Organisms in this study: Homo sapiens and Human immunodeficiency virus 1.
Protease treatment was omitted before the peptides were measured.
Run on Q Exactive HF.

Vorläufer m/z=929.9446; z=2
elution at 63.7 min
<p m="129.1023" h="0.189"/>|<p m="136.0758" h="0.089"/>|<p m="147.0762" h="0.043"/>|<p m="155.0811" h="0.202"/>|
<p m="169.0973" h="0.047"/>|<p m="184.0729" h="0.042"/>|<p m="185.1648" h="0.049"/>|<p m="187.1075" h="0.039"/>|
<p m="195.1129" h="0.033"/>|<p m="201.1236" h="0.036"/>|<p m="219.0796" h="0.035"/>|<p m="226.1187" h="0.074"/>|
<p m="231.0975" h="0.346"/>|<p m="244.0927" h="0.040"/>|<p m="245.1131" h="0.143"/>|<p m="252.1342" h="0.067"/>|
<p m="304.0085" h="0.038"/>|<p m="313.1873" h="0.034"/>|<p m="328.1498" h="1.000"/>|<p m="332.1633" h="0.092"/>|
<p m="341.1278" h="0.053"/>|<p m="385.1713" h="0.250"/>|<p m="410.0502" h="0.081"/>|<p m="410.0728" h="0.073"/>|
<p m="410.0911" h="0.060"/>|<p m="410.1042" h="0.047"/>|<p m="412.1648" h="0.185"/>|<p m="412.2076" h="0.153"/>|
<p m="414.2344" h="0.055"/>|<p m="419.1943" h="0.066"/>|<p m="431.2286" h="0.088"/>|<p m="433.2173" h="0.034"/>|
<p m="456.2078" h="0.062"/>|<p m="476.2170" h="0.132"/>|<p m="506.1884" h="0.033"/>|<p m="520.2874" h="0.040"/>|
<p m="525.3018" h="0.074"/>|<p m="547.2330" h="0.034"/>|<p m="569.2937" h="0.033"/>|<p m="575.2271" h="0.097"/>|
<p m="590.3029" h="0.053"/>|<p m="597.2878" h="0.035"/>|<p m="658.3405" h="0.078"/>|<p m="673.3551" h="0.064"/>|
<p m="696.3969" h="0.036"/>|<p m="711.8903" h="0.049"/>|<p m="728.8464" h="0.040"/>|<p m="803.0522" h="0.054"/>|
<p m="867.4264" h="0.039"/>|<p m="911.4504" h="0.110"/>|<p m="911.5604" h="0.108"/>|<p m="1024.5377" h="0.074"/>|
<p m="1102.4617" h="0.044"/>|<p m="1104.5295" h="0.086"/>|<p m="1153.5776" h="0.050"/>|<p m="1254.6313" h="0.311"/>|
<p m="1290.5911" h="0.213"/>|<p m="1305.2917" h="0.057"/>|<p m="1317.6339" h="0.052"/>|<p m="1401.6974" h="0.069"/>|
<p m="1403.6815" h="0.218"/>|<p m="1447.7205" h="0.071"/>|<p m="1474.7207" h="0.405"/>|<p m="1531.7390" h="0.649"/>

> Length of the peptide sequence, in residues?
17 amino acid residues.

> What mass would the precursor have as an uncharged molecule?
1857.875 Da, where the mass equals 2 times (m/z − 1.00728).

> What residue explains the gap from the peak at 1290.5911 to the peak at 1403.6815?
Observed difference: 113.0904. Matching residue: leucine or isoleucine (L/I). Residue mass: 113.0841.

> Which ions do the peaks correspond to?
mz,ion
231.10,y2 +PD
328.15,y3 +P
385.17,y4 +G
456.21,y5 +A
569.29,y6 +I
911.45,y9 +RGE
1024.54,y10 +L
1153.58,y11 +E
1254.63,y12 +T
1401.70,y13 +F
1104.53,b9
1290.59,b11 +GE
1403.68,b12 +I
1474.72,b13 +A
1531.74,b14 +G
187.11,a2
155.08,GP internal
195.11,PP internal
226.12,AGP internal
244.09,EN internal
252.13,GPP internal
506.19,DENF internal

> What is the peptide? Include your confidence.
VDENFTELRGEIAGPPD - confident, 99%